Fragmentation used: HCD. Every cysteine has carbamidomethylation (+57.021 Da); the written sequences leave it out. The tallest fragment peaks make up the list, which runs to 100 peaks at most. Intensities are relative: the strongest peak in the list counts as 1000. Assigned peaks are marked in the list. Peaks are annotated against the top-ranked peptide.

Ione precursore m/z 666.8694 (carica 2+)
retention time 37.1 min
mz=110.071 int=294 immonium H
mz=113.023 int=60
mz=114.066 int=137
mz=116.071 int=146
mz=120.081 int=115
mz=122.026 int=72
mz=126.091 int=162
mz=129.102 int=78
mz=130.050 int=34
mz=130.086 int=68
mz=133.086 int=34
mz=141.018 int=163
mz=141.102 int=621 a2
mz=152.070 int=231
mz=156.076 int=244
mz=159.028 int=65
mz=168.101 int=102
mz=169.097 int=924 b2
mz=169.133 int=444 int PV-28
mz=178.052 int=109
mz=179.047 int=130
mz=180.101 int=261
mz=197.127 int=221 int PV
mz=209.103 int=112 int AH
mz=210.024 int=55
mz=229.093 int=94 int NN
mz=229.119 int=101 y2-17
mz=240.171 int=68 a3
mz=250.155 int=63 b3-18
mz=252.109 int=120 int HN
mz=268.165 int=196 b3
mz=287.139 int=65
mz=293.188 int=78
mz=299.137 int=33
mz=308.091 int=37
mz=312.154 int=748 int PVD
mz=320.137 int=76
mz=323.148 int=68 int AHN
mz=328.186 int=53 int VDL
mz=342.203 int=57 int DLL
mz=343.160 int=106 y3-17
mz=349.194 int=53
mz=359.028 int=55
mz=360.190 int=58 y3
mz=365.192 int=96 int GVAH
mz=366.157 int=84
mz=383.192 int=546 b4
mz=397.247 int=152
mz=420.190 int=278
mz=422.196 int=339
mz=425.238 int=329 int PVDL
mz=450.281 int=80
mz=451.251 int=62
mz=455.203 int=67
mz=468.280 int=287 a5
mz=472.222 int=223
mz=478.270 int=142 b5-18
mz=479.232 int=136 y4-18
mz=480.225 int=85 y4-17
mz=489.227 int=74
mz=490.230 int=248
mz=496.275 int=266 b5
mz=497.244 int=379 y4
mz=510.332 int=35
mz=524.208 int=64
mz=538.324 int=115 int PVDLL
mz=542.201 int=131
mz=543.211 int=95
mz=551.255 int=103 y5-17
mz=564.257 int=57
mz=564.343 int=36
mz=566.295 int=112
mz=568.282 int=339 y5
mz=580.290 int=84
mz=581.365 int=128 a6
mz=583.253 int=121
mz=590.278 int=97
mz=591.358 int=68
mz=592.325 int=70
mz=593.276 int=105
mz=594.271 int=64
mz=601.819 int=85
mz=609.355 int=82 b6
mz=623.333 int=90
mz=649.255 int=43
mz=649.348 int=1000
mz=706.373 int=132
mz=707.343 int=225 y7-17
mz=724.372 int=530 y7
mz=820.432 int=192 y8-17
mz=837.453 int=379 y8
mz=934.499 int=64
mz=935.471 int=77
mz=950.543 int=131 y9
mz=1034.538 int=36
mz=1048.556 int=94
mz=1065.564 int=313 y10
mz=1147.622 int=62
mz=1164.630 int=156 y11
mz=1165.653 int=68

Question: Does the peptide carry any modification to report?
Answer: None to report.

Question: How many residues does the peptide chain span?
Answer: A total of 13 residues.

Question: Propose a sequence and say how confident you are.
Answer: APVDLLGVAHNNL, 99%

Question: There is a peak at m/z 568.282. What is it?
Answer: The signal at m/z 568.282 is annotated y5: the last 5 residues (AHNNL), charge 1+.

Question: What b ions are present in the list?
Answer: b2, b3, b4, b5 and b6.